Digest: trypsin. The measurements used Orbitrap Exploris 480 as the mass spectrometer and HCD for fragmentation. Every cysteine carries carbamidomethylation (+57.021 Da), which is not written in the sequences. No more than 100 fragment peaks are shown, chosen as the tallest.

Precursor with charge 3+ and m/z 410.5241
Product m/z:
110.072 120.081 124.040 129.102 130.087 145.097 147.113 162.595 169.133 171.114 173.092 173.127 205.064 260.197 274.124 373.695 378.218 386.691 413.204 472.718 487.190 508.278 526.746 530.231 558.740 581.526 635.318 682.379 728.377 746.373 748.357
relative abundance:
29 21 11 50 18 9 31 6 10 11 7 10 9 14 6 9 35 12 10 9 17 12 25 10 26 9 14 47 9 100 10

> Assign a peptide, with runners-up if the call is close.
IGDGDHGVNM[Oxidation]AK (99%)

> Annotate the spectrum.
y1-H2O+ 129.102, y1+ 147.113, immonium H 110.072, y11++ 558.740, y11-CH4SO++ 526.746, y1-NH3+ 130.087, y6+ 635.318, y7++ 386.691, b2+ 171.114, y10++ 530.231, y9++ 472.718

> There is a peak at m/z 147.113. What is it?
The ion observed at m/z 147.113 is y1+. It represents the last residue (K), charge 1+.

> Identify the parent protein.
PTS-dependent dihydroxyacetone kinase, ADP-binding subunit (dhaL3, Q1MIG5, Rhizobium johnstonii), residues 34 to 45; it is shared, with other genes numbering 1.

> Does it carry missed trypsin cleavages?
Zero.